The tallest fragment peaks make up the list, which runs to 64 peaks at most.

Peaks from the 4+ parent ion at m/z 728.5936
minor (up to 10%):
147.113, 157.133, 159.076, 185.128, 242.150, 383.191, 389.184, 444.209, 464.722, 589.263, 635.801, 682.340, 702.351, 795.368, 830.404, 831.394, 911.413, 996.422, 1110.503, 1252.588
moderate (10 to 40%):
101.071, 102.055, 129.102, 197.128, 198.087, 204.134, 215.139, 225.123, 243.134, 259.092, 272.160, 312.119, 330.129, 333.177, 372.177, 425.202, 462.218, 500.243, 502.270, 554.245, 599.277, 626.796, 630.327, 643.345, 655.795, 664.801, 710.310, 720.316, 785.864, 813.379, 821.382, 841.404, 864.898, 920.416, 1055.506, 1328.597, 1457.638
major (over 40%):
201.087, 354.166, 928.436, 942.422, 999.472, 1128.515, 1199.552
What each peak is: 101.071 [immonium Q]; 102.055 [immonium E]; 129.102 [y1-H2O]; 147.113 [y1]; 157.133 [int. AL-CO]; 159.076 [int. SA]; 185.128 [int. AL]; 197.128 [a2]; 201.087 [int. EA]; 204.134 [y2]; 215.139 [int. LE-CO]; 225.123 [b2]; 242.150 [int. LQ]; 243.134 [int. LE]; 259.092 [int. EE]; 272.160 [int. SAL]; 312.119 [int. EAE-H2O]; 330.129 [int. EAE]; 333.177 [y3]; 354.166 [b3]; 372.177 [int. LEE]; 389.184 [int. EKM]; 425.202 [b4]; 444.209 [y4-H2O]; 462.218 [y4]; 464.722 [y8^2]; 500.243 [y9^2]; 502.270 [int. KMEL]; 554.245 [b5]; 599.277 [y5]; 626.796 [b11-H2O^2]; 635.801 [b11^2]; 655.795 [y12-H2O^2]; 664.801 [y12^2]; 682.340 [b6]; 710.310 [y6-H2O]; 720.316 [y13-H2O^2]; 785.864 [y14^2]; 795.368 [b7-H2O]; 813.379 [b7]; 821.382 [y15^2]; 841.404 [y7]; 864.898 [y16^2]; 911.413 [y8-NH3]; 920.416 [y17-NH3^2]; 928.436 [y8]; 942.422 [b8]; 999.472 [y9]; 1055.506 [b9]; 1110.503 [y10-H2O]; 1128.515 [y10]; 1199.552 [y11]; 1252.588 [b11-H2O]; 1328.597 [y12]; 1457.638 [y13]
Peptide candidates: {"(pyro)-QLEAEKMELQSALEEAEASLEHEEGK": "99%"}
PTMs: cyclisation to pyroglutamate on the N-terminus
Molecular formula: C122H195N31O49S
Precursor mass error: +0.4 ppm
Cleavages seen: 23 of 25
Protein match: Myosin-7 (MYH7, P12883)
Taxon: Homo sapiens
Precursor neutral mass: 2910.345 Da
Residues whose order the peaks leave open: Q1-L2, L20-E21

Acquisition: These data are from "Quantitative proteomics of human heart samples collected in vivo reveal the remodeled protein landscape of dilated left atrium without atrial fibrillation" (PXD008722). The analysed material came from Homo sapiens. Sample details: material: right atrium biopsy; clinical group: mitral valve regurgitation; fraction: 10. Enzyme used for proteolysis: trypsin. The fragmentation method was HCD, and the measurements were made on Q Exactive.